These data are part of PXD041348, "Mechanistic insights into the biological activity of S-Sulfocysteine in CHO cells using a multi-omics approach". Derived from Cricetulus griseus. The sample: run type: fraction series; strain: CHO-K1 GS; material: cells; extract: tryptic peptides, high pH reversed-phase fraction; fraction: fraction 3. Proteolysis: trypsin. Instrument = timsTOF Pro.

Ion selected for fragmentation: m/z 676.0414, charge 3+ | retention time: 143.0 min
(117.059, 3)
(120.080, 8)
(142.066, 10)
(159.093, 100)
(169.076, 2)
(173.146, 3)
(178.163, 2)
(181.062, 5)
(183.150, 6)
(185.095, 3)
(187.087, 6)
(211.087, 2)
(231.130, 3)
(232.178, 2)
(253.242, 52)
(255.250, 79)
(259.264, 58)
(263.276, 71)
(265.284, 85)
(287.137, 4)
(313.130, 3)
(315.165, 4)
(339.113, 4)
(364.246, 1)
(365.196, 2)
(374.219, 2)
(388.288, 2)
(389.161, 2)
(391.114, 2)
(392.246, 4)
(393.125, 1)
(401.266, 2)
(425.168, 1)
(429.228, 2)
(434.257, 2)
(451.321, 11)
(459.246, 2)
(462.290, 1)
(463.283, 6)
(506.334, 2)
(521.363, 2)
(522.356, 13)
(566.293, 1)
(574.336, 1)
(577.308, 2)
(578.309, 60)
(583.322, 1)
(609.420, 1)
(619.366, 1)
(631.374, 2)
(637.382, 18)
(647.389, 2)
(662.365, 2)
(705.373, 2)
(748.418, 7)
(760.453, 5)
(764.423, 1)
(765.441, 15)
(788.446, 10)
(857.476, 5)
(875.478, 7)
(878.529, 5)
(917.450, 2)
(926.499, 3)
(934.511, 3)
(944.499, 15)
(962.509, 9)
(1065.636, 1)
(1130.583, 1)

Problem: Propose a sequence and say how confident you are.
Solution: [TMTpro]-SADPLSSWLQDAK[TMTpro]
Confidence in the match: 99%

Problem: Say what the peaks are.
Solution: immonium W 159.093, b3 578.309, y3 637.382, b7-H2O 944.499, y4 765.441, y2 522.356, y1 451.321, b5 788.446, b7 962.509, b6 875.478, y4-NH3 748.418, b2 463.283, a5 760.453, y5 878.529, b1 392.246, a7 934.511, y4-H2O(2+) 374.219, y3-H2O 619.366, b8-H2O 1130.583

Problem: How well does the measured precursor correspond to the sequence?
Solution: Compared with the calculated m/z (676.0415), the error amounts to -0.2 ppm.

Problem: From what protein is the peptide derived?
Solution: Plectin (PLEC, Q9JI55), residues 1141 to 1153; the same sequence is also encoded elsewhere (other genes: 1).

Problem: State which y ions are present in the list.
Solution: y1, y2, y3, y4 and y5.